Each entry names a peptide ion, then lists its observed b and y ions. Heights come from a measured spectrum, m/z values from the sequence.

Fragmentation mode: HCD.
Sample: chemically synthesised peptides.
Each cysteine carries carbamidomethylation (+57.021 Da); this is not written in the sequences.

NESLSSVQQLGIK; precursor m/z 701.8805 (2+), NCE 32
(147.113) 16 y1;
(244.093) 100 b2;
(260.197) 4 y2;
(317.218) 28 y3;
(331.125) 34 b3;
(393.248) 1 y7(2+);
(430.302) 24 y4;
(444.209) 3 b4;
(558.361) 16 y5;
(618.273) 1 b6;
(686.420) 27 y6;
(785.488) 19 y7;
(845.400) 1 b8;
(872.520) 38 y8;
(959.552) 90 y9;
(973.458) 1 b9;
(1072.636) 27 y10;
(1086.543) 1 b10;
(1159.668) 46 y11;
(1288.711) 1 y12

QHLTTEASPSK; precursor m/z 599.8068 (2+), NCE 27
(147.113) 10 y1;
(266.125) 28 b2;
(331.198) 51 y3;
(379.209) 24 b3;
(418.230) 21 y4;
(489.267) 24 y5;
(535.777) 28 y10(2+);
(618.309) 17 y6;
(719.357) 32 y7;
(781.384) 4 b7;
(820.405) 89 y8;
(868.416) 7 b8;
(933.489) 100 y9;
(1052.501) 5 b10

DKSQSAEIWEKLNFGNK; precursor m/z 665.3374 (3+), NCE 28
(147.113) 12 y1;
(244.129) 27 b2;
(261.156) 4 y2;
(318.177) 6 y3;
(331.161) 7 b3;
(373.669) 3 b7(2+);
(410.737) 7 y7(2+);
(459.220) 4 b4;
(465.246) 9 y4;
(523.251) 3 b9(2+);
(568.298) 12 y9(2+);
(579.289) 14 y5;
(617.289) 4 b6;
(624.840) 13 y10(2+);
(689.362) 5 y11(2+);
(692.373) 21 y6;
(724.880) 8 y12(2+);
(746.332) 14 b7;
(768.396) 25 y13(2+);
(820.468) 17 y7;
(832.426) 19 y14(2+);
(859.416) 19 b8;
(867.428) 14 b15(2+);
(875.942) 100 y15(2+);
(949.510) 16 y8;
(1135.589) 10 y9

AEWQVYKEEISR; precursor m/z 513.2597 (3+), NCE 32
(175.119) 21 y1;
(188.121) 1 y3(2+);
(201.087) 95 b2;
(262.151) 29 y2;
(317.164) 1 y5(2+);
(375.235) 39 y3;
(381.211) 46 y6(2+);
(387.166) 7 b3;
(462.743) 46 y7(2+);
(504.278) 45 y4;
(512.277) 52 y8(2+);
(515.225) 6 b4;
(576.306) 45 y9(2+);
(614.293) 4 b5;
(633.320) 84 y5;
(638.814) 2 b10(2+);
(669.346) 100 y10(2+);
(733.867) 19 y11(2+);
(761.415) 40 y6;
(777.357) 1 b6;
(924.479) 63 y7;
(1023.547) 49 y8;
(1034.494) 1 b8;
(1151.605) 7 y9

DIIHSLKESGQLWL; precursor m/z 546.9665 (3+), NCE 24
(132.102) 66 y1;
(229.118) 13 b2;
(318.181) 39 y2;
(342.202) 2 b3;
(479.261) 2 b4;
(566.293) 2 b5;
(604.817) 25 b11(2+);
(661.359) 100 b12(2+);
(679.377) 5 b6;
(705.891) 3 y12(2+);
(807.472) 4 b7

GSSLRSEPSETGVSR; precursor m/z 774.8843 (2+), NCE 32
(145.061) 4 b2;
(175.119) 30 y1;
(232.093) 3 b3;
(262.151) 4 y2;
(345.177) 4 b4;
(418.241) 5 y4;
(501.278) 16 b5;
(519.289) 38 y5;
(588.310) 4 b6;
(594.778) 8 b12(2+);
(602.799) 6 y11(2+);
(648.331) 6 y6;
(659.341) 7 y12(2+);
(702.857) 9 y13(2+);
(717.353) 48 b7;
(735.363) 7 y7;
(814.405) 8 b8;
(832.416) 100 y8;
(901.437) 5 b9;
(961.458) 12 y9;
(1030.480) 36 b10;
(1048.491) 56 y10;
(1131.528) 8 b11;
(1188.549) 21 b12;
(1287.618) 14 b13;
(1374.650) 12 b14

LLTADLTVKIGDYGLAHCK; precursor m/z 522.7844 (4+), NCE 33
(147.113) 22 y1;
(227.175) 59 b2;
(229.120) 22 y6(3+);
(258.123) 6 y4(2+);
(307.143) 30 y2;
(314.665) 7 y5(2+);
(328.223) 6 b3;
(343.176) 8 y6(2+);
(424.708) 20 y7(2+);
(444.202) 30 y3;
(510.732) 8 y9(2+);
(514.287) 6 b5;
(515.240) 47 y4;
(525.617) 8 y14(3+);
(563.959) 12 y15(3+);
(567.274) 9 y10(2+);
(587.638) 11 y16(3+);
(621.321) 18 y17(3+);
(628.324) 13 y5;
(631.322) 42 y11(2+);
(680.856) 34 y12(2+);
(685.345) 34 y6;
(731.380) 63 y13(2+);
(787.922) 34 y14(2+);
(845.435) 100 y15(2+);
(848.408) 28 y7;
(880.954) 43 y16(2+);
(1020.457) 41 y9;
(1133.541) 23 y10;
(1261.636) 11 y11

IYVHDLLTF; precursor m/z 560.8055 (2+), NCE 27
(166.086) 100 y1;
(267.134) 97 y2;
(277.155) 12 b2;
(314.658) 1 b5(2+);
(371.200) 3 b6(2+);
(376.223) 1 b3;
(380.218) 2 y3;
(427.742) 2 b7(2+);
(478.266) 11 b8(2+);
(513.282) 7 b4;
(628.309) 29 b5;
(741.393) 85 b6;
(745.388) 2 y6;
(844.456) 7 y7;
(854.477) 91 b7;
(955.525) 32 b8;
(1007.520) 5 y8

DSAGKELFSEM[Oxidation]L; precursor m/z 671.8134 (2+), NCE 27
(132.102) 7 y1;
(203.066) 15 b2;
(274.103) 4 b3;
(279.137) 100 y2;
(331.125) 5 b4;
(408.180) 13 y3;
(424.711) 2 b8(2+);
(459.220) 13 b5;
(468.227) 3 b9(2+);
(495.212) 26 y4;
(532.748) 11 b10(2+);
(570.784) 4 y10(2+);
(588.262) 18 b6;
(606.266) 16 b11(2+);
(642.280) 20 y5;
(701.346) 37 b7;
(755.364) 3 y6;
(848.415) 51 b8;
(884.407) 1 y7;
(935.447) 15 b9;
(1012.502) 3 y8;
(1064.490) 36 b10;
(1069.523) 13 y9;
(1140.561) 6 y10;
(1211.525) 5 b11

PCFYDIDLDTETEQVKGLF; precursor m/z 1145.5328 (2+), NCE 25
(258.091) 54 b2;
(405.159) 37 b3;
(464.287) 73 y4;
(563.355) 12 y5;
(568.222) 15 b4;
(683.249) 60 b5;
(691.414) 18 y6;
(796.333) 45 b6;
(820.456) 11 y7;
(911.360) 44 b7;
(1006.451) 35 b17(2+);
(1024.444) 19 b8;
(1062.993) 100 b18(2+);
(1139.471) 36 b9;
(1151.594) 41 y10;
(1266.621) 16 y11;
(1379.705) 17 y12;
(1494.732) 45 y13

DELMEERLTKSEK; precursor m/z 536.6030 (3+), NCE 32
(147.113) 8 y1;
(245.077) 57 b2;
(276.155) 3 y2;
(296.669) 1 y5(2+);
(358.161) 8 b3;
(363.187) 10 y3;
(431.261) 3 y7(2+);
(489.201) 1 b4;
(491.282) 2 y4;
(495.783) 14 y8(2+);
(560.304) 28 y9(2+);
(592.330) 2 y5;
(625.824) 87 y10(2+);
(666.827) 1 b11(2+);
(682.366) 100 y11(2+);
(705.414) 1 y6;
(731.348) 1 b12(2+);
(746.887) 3 y12(2+);
(861.515) 1 y7;
(990.558) 1 y8;
(1119.600) 1 y9;
(1250.641) 1 y10

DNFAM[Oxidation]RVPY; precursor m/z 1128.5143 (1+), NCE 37
(230.077) 65 b2;
(279.134) 75 y2;
(377.146) 100 b3;
(378.202) 21 y3;
(448.183) 81 b4;
(534.303) 43 y4;
(595.218) 9 b5;
(751.319) 34 b6;
(850.388) 16 b7;
(1013.487) 36 y8